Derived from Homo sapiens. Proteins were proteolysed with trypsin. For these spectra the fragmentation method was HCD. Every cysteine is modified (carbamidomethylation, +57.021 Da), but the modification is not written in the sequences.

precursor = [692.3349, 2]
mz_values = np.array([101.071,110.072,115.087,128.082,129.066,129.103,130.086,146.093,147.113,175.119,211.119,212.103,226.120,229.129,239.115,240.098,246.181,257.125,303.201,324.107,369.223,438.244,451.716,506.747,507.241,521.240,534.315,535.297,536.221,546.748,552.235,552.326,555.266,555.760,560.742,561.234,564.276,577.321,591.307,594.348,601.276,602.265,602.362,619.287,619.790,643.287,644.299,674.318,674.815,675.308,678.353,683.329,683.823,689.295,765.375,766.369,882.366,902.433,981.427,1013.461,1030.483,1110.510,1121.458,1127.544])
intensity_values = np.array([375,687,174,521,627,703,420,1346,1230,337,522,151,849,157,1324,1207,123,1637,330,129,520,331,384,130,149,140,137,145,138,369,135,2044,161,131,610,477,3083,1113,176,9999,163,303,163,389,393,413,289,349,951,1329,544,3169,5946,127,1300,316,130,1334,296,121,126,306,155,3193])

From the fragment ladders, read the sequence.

With m/z 692.3349 and charge 2+, the precursor has a neutral mass of 1382.655 Da.

The y series goes from the C-terminus, and its starting value is water plus a proton (19.018):
y1 147.113: +128.095 = K
y2 246.181: +99.068 = V
y3 303.201: +57.020 = G
y(n) 591.307: +288.106 = perhaps C(+57.02) + K, or C(+57.02) + Q (order unknown)
y(n) 678.353: +87.046 = S
y(n) 765.375: +87.022 = S
y(n) 902.433: +137.058 = H
y(n) 1030.483: +128.050 = Q
y(n) 1127.544: +97.061 = P
From: last y ion; to: whole peptide (MH+); difference: 256.12 = maybe Q + Q

b ladder, read from the N-terminal end, beginning with a proton (1.007):
b2 257.125: +256.118 = maybe Q + Q
b(n) 619.287: +362.162 = a gap, left open

These singly charged ions give only part of the sequence: <256.118>PQHSS<288.106>GVK.

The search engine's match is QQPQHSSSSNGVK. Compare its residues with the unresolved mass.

Gap 256.118 -> QQ (256.117)
Gap 288.106 -> SSN (288.107)
Peptide mass: 1382.654 Da (calculated).

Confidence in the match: almost certain
Fragment annotation: a(1) at 101.071 | immonium H at 110.072 | y(1)-H2O at 129.103 | y(1)-NH3 at 130.086 | y(1) at 147.113 | int. QP at 226.120 | a(2) at 229.129 | b(2)-H2O at 239.115 | b(2)-NH3 at 240.098 | y(2) at 246.181 | b(2) at 257.125 | y(3) at 303.201 | y(9)^2 at 451.716 | y(10)-H2O^2 at 506.747 | y(10)-NH3^2 at 507.241 | y(11)-H2O^2 at 555.266 | y(11)-NH3^2 at 555.760 | b(11)-H2O^2 at 560.742 | b(11)-NH3^2 at 561.234 | y(11)^2 at 564.276 | y(6) at 591.307 | b(5)-H2O at 601.276 | b(5)-NH3 at 602.265 | b(5) at 619.287 | y(12)-NH3^2 at 619.790 | y(7) at 678.353 | precursor-H2O^2 at 683.329 | precursor-NH3^2 at 683.823 | b(6)-NH3 at 689.295 | y(8) at 765.375 | y(9) at 902.433 | y(10)-NH3 at 1013.461 | y(10) at 1030.483 | y(11)-NH3 at 1110.510 | b(11)-NH3 at 1121.458 | y(11) at 1127.544